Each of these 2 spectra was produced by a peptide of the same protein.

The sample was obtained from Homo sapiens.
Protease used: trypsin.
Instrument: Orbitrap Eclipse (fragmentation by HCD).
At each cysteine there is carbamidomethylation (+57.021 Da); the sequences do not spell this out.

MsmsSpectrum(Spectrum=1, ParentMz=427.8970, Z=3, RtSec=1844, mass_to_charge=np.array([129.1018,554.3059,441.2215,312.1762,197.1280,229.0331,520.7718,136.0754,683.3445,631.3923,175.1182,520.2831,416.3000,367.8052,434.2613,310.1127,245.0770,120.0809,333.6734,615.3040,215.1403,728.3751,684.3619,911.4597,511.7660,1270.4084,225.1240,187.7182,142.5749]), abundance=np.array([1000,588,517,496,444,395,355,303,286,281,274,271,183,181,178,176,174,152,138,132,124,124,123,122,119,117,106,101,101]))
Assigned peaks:
| m/z | ion |
|---|---|
| 175.12 | y1 +R |
| 312.18 | y2 +H |
| 441.22 | y3 +E |
| 554.31 | y4 +I |
| 683.34 | y5 +E |
| 911.46 | y7 +DL |
| 728.38 | b6 |
Proposed peptide: LKEDLEIEHR
ID confidence: probable, 95%

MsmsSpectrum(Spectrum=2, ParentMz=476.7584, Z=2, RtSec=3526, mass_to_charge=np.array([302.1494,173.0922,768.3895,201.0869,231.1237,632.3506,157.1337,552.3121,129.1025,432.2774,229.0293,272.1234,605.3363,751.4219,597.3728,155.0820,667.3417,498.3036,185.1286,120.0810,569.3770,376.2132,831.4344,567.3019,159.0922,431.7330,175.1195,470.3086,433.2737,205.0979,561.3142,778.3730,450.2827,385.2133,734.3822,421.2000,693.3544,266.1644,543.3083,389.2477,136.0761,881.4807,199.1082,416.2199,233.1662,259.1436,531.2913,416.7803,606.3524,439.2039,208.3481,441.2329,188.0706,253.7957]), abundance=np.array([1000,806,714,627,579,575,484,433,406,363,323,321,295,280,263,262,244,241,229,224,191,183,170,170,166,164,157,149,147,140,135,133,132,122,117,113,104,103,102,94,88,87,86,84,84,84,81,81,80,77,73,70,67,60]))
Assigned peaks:
| m/z | ion |
|---|---|
| 175.12 | y1 +R |
| 389.25 | y3 +IT |
| 552.31 | y4 +Y |
| 667.34 | y5 +D |
| 768.39 | y6 +T |
| 881.48 | y7 +L |
| 441.23 | y7^2 |
| 185.13 | b2 +AL |
| 259.14 | y2-NH3 |
| 157.13 | a2 |
| 136.08 | immonium Y |
Proposed peptide: ALTDYITR
ID confidence: confident, 99%

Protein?
A-kinase anchor protein 9 (AKAP9, Q99996).